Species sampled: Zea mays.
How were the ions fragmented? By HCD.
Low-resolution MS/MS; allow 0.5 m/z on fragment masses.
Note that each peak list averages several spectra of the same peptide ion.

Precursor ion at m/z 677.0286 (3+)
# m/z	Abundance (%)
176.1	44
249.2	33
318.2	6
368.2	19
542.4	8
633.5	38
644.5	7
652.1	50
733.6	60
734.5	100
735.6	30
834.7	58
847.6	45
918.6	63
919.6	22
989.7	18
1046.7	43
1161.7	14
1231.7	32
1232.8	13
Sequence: FTLTTYAANGAAITAASTRK
Assignment confidence: very high, 99%
Formula: C89H145N25O29
Calculated monoisotopic mass: 2028.0640 Da
Share of listed intensity explained: 89%
Peak annotations:
| m/z | ion |
|---|---|
| 734.5 | y7 |
| 918.6 | y9 |
| 733.6 | y15++ |
| 834.7 | y17++ |
| 652.1 | y14++ |
| 847.6 | y8 |
| 1046.7 | y11 |
| 633.5 | y6 |
| 249.2 | b2 |
| 1231.7 | y13 |
| 735.6 | y7 isotope |
| 919.6 | y9 isotope |
| 368.2 | y7++ |
| 989.7 | y10 |
| 1232.8 | y13 isotope |